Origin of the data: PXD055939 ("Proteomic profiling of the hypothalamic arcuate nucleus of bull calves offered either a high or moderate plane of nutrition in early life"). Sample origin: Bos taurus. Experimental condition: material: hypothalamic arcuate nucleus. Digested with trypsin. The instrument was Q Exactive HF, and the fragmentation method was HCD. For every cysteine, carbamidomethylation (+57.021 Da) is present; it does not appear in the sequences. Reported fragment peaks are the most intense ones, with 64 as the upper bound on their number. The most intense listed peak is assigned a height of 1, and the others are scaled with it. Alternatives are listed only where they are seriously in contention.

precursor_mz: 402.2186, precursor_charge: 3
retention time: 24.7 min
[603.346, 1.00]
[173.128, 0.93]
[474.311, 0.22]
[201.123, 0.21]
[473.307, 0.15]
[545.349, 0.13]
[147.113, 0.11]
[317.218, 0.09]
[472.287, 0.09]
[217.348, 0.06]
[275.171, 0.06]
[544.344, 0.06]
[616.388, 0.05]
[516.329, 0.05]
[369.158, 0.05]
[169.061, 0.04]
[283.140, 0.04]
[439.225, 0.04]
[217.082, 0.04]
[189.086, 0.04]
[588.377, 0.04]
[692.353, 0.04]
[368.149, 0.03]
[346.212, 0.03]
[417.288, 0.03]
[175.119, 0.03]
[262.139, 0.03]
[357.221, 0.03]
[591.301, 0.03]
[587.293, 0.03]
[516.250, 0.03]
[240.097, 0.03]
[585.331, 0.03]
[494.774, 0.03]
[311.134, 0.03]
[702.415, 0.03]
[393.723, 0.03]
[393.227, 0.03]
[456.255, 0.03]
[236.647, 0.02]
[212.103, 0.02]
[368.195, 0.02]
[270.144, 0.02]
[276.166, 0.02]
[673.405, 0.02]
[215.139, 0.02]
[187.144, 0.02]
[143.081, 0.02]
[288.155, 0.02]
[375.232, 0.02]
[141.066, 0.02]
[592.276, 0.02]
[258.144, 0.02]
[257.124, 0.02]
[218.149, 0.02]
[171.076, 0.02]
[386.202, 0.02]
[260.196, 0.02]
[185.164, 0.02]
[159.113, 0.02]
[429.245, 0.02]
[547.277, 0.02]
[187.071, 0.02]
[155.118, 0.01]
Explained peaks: y1 147.113, y3 317.218, y5 544.344, b2 189.086, b2-H2O 171.076, y3++ 159.113
ID: STETELQVAVK 85%; or none of these 15%
Modifications: none
Chemical formula: C51H89N13O20
Monoisotopic mass: 1203.6347 Da
Cleavages seen: 4 of 10
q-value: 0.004
From protein: DAB adaptor protein 1 (DAB1, A0AAA9TXE1)
Probably mixed in: TVSLGAGAK (2+, m/z 402.23): b2 201.123, y2 218.149, y3 275.171, b3 288.155, y7 603.346, y8 702.415